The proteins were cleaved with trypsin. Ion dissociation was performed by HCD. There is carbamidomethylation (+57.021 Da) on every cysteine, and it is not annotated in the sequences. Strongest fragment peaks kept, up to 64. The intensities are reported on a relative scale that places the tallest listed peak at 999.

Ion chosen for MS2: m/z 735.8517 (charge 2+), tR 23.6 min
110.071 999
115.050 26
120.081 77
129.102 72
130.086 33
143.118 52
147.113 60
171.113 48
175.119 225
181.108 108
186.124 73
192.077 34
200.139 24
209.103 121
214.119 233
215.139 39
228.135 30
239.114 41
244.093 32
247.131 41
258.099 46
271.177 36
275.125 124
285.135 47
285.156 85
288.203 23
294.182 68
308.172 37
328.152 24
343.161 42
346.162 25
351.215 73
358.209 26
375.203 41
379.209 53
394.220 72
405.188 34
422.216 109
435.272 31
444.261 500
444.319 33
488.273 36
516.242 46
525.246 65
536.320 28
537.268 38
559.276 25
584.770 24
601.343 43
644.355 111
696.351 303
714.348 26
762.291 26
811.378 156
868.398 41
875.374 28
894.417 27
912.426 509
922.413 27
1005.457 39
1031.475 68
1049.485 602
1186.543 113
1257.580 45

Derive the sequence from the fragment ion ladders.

The precursor's neutral mass is 1469.689 Da, given m/z 735.8517 and charge 2+.

y ladder from the C-terminus, baseline water + proton = 19.018:
y1 175.119: +156.101 = R
y2 288.203: +113.084 = L/I
y3 435.272: +147.069 = F
y4 536.320: +101.048 = T
y5 696.351: +160.031 = C(+57.02)
y6 811.378: +115.027 = D
y7 912.426: +101.048 = T
y8 1049.485: +137.059 = H
y9 1186.543: +137.058 = H
y10 1257.580: +71.037 = A
Spacing between the final y ion and MH+: 213.12 = tentatively G + R, or N + V, order unknown

Reading from the N-terminal end, the b series starts at a proton (1.007):
b? 115.050: +114.043 = a gap consistent with N, or G + G
b? 214.119: +99.069 = V
b? 285.156: +71.037 = A
b? 422.216: +137.060 = H
b? 559.276: +137.060 = H

These steps get as far as {114.043}VAHHTDCTFLR, leaving the gaps open. I and L are not distinguished.

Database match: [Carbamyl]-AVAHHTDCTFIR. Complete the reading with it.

114.043: [Carbamyl]-A, 114.043 by calculation
Its calculated mass is 1469.683 Da, and the precursor gives 1469.689.

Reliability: almost certain, 99%
Fragment ions:
  110.071 H immonium
  115.050 b1
  120.081 F immonium
  143.118 internal-VA-CO
  171.113 internal-VA
  175.119 y1
  181.108 internal-AH-CO
  186.124 a2
  209.103 internal-AH
  214.119 b2
  239.114 internal-HT
  247.131 internal-HH-CO
  271.177 y2-NH3
  275.125 internal-HH
  285.156 b3
  288.203 y2
  308.172 internal-VAH
  346.162 internal-AHH
  394.220 a4
  422.216 b4
  435.272 y3
  516.242 y8-H2O++
  525.246 y8++
  536.320 y4
  559.276 b5
  584.770 y9-H2O++
  696.351 y5
  811.378 y6
  894.417 y7-H2O
  912.426 y7
  1031.475 y8-H2O
  1049.485 y8
  1186.543 y9
  1257.580 y10